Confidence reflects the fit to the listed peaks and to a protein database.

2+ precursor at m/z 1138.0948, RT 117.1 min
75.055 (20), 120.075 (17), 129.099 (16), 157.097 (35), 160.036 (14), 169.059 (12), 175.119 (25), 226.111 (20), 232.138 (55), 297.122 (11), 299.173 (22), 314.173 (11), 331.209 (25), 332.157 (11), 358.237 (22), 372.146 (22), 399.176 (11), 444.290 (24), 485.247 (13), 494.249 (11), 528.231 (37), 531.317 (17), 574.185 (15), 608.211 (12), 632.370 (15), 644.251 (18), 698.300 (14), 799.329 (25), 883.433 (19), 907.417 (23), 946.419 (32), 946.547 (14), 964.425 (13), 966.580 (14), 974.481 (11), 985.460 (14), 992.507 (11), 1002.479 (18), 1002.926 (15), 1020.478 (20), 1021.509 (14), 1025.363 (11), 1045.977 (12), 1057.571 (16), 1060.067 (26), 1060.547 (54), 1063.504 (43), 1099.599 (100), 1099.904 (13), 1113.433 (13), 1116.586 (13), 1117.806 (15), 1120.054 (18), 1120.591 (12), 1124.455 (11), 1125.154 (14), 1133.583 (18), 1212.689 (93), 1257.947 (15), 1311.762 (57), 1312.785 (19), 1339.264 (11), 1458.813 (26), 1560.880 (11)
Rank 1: (carb)-IGQGESTTFVLPQELTSLVGR
Reliability: more likely than not, 75%
Runners-up: another sequence or form, less likely, 25%
Fragment ions: 175.12 [y1], 232.14 [y2], 331.21 [y3], 444.29 [y4], 531.32 [y5], 632.37 [y6], 1099.60 [y10], 1212.69 [y11], 1311.76 [y12], 1458.81 [y13], 1060.07 [y20^2+], 157.10 [b1], 528.23 [b5], 964.43 [b9], 1063.50 [b10], 698.30 [b7-18], 946.42 [b9-18]

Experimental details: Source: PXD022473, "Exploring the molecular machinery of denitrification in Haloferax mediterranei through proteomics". The material is from Haloferax mediterranei ATCC 33500. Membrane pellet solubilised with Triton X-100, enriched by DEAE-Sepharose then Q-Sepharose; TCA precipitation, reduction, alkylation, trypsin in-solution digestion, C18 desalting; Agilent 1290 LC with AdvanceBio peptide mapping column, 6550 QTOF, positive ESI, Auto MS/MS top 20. The sample: strain: R-4 (ATCC 33500); material: membrane fraction (detergent micelles); genotype: wild type; treatment: anaerobic with 50 mM nitrate (denitrifying); time: 6 days anaerobic incubation; medium: 20% salt water with 0.5% yeast extract; extract: Triton X-100 solubilised membrane proteins; method: reversed-phase peptide LC, positive ESI QTOF, Auto MS/MS. For digestion, trypsin was used. Note that fragmentation was by CID.